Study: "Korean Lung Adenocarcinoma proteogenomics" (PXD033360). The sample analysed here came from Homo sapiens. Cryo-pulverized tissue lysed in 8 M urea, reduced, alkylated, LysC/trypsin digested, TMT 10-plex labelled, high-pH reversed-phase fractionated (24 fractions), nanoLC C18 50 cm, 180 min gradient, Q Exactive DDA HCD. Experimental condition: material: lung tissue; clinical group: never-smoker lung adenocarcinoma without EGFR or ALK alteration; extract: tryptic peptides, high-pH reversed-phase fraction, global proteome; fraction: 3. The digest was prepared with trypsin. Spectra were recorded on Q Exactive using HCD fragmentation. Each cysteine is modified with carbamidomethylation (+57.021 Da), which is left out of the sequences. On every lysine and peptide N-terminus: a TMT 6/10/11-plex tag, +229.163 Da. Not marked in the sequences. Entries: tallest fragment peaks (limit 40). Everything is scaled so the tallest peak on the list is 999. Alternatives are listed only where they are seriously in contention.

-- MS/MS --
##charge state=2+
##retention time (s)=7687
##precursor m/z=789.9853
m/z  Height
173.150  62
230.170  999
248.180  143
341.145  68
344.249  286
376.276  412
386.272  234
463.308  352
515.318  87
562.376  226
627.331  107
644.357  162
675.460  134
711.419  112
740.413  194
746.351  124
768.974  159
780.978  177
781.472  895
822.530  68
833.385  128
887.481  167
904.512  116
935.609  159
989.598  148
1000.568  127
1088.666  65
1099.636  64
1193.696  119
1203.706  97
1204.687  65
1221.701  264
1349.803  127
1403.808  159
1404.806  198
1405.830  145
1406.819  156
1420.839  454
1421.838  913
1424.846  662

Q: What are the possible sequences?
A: REELFIVSK, high, 99%

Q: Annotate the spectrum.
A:
230.17	tag ion
781.47	p-NH3^2+
376.28	y1
463.31	y2
386.27	b1
562.38	y3
740.41	b4-NH3
780.98	p-H2O^2+
887.48	b5-NH3
644.36	b3
935.61	y6
675.46	y4
1000.57	b6-NH3
1193.70	y8
904.51	b5
627.33	b3-NH3
515.32	b2
822.53	y5
1099.64	b7-NH3

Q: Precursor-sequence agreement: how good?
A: Error +0.9 ppm vs. calculated m/z 789.9846.

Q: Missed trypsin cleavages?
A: missed=1; after R1.

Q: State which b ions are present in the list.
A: b1, b2, b3 and b5.

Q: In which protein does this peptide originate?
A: Aldo-keto reductase family 1 member B1 (AKR1B1, P15121), residues 70 to 78.